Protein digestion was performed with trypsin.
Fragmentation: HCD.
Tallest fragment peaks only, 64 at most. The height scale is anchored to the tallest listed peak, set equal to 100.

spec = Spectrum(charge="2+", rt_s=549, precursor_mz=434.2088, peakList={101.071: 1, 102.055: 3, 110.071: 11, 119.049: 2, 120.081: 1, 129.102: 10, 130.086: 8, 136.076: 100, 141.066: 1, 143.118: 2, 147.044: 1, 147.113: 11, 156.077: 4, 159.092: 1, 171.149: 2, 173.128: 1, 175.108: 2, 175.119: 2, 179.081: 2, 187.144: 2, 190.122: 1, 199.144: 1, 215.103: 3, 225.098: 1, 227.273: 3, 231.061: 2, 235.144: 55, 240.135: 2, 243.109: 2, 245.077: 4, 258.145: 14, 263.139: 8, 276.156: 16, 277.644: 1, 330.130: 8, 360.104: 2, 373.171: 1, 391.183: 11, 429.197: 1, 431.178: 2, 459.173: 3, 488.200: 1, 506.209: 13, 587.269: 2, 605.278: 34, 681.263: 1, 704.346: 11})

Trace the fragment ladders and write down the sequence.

The precursor sits at m/z 434.2088 with charge 2+, so the neutral mass is 866.403 Da.

Stepping through the y ions from the C-terminus, beginning from water plus a proton (19.018):
y1 147.113: +128.095 = K
y2 276.156: +129.043 = E
y3 391.183: +115.027 = D
y4 506.209: +115.026 = D
y5 605.278: +99.069 = V
y6 704.346: +99.068 = V
Beyond the last y ion, up to the whole peptide (MH+): 163.06 = Y

The spectrum matches YVVDDEK, whose calculated mass is 866.402 Da.

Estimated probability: 0.99
Matched peaks: y1 147.113 | y2 276.156 | y3 391.183 | y4 506.209 | y5 605.278 | y6 704.346 | b2 263.139 | y1-H2O 129.102 | y1-NH3 130.086 | y2-H2O 258.145 | y3-H2O 373.171 | y4-H2O 488.200 | y5-H2O 587.269 | a2 235.144 | VV-CO internal 171.149 | VV internal 199.144 | VD internal 215.103 | DD internal 231.061 | DE internal 245.077 | VDD internal 330.130 | DDE internal 360.104 | VVDD internal 429.197 | VDDE internal 459.173 | Imm-E 102.055 | Imm-Y 136.076